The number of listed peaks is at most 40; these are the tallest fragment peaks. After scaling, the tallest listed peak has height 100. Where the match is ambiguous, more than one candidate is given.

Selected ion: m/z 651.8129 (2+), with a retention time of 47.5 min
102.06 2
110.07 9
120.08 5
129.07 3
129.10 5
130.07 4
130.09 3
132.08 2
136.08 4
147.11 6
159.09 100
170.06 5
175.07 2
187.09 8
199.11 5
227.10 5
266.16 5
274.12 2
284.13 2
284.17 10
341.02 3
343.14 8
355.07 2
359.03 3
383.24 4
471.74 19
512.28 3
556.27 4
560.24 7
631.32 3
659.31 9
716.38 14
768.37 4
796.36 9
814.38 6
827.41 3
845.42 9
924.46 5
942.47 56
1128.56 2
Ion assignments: y(1) 147.11, y(2) 284.17, y(3) 383.24, y(4) 512.28, y(6) 716.38, y(7) 845.42, y(8) 942.47, y(8)++ 471.74, y(9) 1128.56, b(2) 175.07, y(1)-H2O 129.10, y(1)-NH3 130.09, y(2)-H2O 266.16, y(7)-H2O 827.41, y(8)-H2O 924.46, y(9)-NH3++ 556.27, b(3)-H2O 343.14, int PE-CO 199.11, int PE 227.10, int SW 274.12, int PEG 284.13, int PEGFE 560.24, int PEGFEV 659.31, immonium E 102.06, immonium H 110.07, immonium F 120.08, immonium W 159.09
Best match: SSWPEGFEVHK, probability 99%
Modified residues: none
Molecular formula: C60H83N15O18
Precursor mass error: +5.5 ppm
Explained intensity: 85%
Backbone bonds with an ion: 8 of 10
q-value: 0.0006
Protein: 2-oxoglutarate dehydrogenase, mitochondrial (KGD1, P20967)
Position in protein: 617-627
Species: Saccharomyces cerevisiae
Precursor neutral mass: 1301.611 Da
Peptide ends: one end was not made by the enzyme
Stretches of unproven order: G6-F7

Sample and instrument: In terms of species, the sample is from Saccharomyces cerevisiae. Sample details: material: mitochondria; genotype: fmp40 deletion; method: Orbitrap Exploris 480, DDA positive mode. Protein cleavage by trypsin. Frag. method: HCD.